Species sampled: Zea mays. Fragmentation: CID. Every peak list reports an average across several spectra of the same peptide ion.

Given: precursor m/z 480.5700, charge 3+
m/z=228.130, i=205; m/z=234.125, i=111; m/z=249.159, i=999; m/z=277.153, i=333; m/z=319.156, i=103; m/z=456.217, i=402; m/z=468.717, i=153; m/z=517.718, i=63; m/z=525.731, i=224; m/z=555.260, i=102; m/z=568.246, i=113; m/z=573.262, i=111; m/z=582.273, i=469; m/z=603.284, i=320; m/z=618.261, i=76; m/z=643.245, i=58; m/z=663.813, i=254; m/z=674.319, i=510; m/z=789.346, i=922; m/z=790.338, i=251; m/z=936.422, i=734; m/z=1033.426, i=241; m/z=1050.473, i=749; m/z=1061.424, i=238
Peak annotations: y3 +GDK 319.16 | y4 +H 456.22 | y5 +F 603.28 | y6 +A 674.32 | y7 +D 789.35 | y8 +F 936.42 | y9++ +N 525.73 | y10++ +L 582.27 | b2 +IY 277.15 | y9-NH3 1033.43 | y10-H2O++ 573.26 | a2 249.16 | internal-LN 228.13 | y7 isotope 790.34
Candidate: IYLNFDAFHGDK (0.99)
Molecular formula: C68H94N16O19
Explained intensity: 75%
Bond coverage: 8 of 11
Residues whose order the peaks leave open: I1-Y2, G10-K12